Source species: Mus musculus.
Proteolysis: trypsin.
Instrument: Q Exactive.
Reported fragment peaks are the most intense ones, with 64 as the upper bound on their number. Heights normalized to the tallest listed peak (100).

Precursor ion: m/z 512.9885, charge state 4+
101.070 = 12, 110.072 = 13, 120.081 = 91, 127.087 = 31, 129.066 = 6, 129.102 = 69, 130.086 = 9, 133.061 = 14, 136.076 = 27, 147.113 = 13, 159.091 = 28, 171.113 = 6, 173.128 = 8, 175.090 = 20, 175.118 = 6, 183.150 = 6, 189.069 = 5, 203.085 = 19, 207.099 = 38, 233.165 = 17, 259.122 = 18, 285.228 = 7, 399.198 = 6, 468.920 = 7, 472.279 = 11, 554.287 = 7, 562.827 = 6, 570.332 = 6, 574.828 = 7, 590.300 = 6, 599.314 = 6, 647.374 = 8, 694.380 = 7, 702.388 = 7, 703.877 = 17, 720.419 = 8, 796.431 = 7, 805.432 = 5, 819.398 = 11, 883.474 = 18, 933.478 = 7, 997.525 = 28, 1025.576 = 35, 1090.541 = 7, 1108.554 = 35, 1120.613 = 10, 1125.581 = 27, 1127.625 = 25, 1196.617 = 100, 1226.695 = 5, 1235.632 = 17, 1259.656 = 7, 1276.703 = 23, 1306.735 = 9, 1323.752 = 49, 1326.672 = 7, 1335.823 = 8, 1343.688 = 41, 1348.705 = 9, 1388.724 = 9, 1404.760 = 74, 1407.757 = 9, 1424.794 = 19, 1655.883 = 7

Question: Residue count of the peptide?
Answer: Residues: 17.

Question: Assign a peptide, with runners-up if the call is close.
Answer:
1. AMDSDWFAQNYMGRKTK: secure

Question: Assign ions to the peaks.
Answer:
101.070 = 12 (imm(Q)), 110.072 = 13 (none), 120.081 = 91 (imm(F)), 127.087 = 31 (none), 129.066 = 6 (none), 129.102 = 69 (y1-H2O), 130.086 = 9 (y1-NH3), 133.061 = 14 (none), 136.076 = 27 (imm(Y)), 147.113 = 13 (y1), 159.091 = 28 (imm(W)), 171.113 = 6 (none), 173.128 = 8 (none), 175.090 = 20 (a2), 175.118 = 6 (none), 183.150 = 6 (none), 189.069 = 5 (internal MG), 203.085 = 19 (b2), 207.099 = 38 (none), 233.165 = 17 (none), 259.122 = 18 (none), 285.228 = 7 (none), 399.198 = 6 (none), 468.920 = 7 (none), 472.279 = 11 (none), 554.287 = 7 (y9-H2O++), 562.827 = 6 (none), 570.332 = 6 (none), 574.828 = 7 (none), 590.300 = 6 (y10-NH3++), 599.314 = 6 (none), 647.374 = 8 (none), 694.380 = 7 (none), 702.388 = 7 (none), 703.877 = 17 (none), 720.419 = 8 (y6), 796.431 = 7 (none), 805.432 = 5 (none), 819.398 = 11 (none), 883.474 = 18 (y7), 933.478 = 7 (none), 997.525 = 28 (y8), 1025.576 = 35 (none), 1090.541 = 7 (none), 1108.554 = 35 (y9-NH3), 1120.613 = 10 (none), 1125.581 = 27 (y9), 1127.625 = 25 (none), 1196.617 = 100 (y10), 1226.695 = 5 (none), 1235.632 = 17 (none), 1259.656 = 7 (none), 1276.703 = 23 (none), 1306.735 = 9 (none), 1323.752 = 49 (none), 1326.672 = 7 (y11-NH3), 1335.823 = 8 (none), 1343.688 = 41 (y11), 1348.705 = 9 (none), 1388.724 = 9 (none), 1404.760 = 74 (none), 1407.757 = 9 (none), 1424.794 = 19 (none), 1655.883 = 7 (none)

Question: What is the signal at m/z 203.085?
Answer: m/z 203.085: b2, the first 2 residues (AM), charge 1+.